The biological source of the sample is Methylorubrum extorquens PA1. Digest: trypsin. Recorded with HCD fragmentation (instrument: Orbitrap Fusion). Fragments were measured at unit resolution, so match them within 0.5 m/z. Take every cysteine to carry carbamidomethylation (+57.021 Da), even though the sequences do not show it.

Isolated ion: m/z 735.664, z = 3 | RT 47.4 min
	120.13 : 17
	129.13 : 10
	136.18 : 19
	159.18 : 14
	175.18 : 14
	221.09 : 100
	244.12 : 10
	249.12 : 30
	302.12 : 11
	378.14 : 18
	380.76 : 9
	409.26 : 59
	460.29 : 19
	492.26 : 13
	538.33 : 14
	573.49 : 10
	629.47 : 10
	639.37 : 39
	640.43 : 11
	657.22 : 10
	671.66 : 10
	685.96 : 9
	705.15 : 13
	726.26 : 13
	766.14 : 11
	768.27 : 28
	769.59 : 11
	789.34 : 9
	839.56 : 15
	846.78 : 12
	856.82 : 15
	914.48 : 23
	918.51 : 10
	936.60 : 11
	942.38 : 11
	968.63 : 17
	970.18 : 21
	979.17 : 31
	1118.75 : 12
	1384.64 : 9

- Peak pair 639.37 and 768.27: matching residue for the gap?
  The gap amounts to 128.90; the matching residue is glutamate (E) at residue mass 129.04.

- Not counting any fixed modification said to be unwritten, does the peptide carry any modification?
  No, none.

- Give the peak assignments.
    175.18 y1
  409.26 y3
  538.33 y4
  639.37 y5
  768.27 y6
  839.56 y7
  968.63 y8
  1384.64 y11
  856.82 y14²⁺
  914.48 y15²⁺
  979.17 y16²⁺
  249.12 b2
  378.14 b3
  936.60 b8
  970.18 y16-H2O²⁺
  918.51 b8-H2O
  221.09 a2
  120.13 immonium F
  159.18 immonium W
  640.43 y5 M+1

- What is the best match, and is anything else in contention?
  TFEDSKIDWDEAETEPHR - 0.99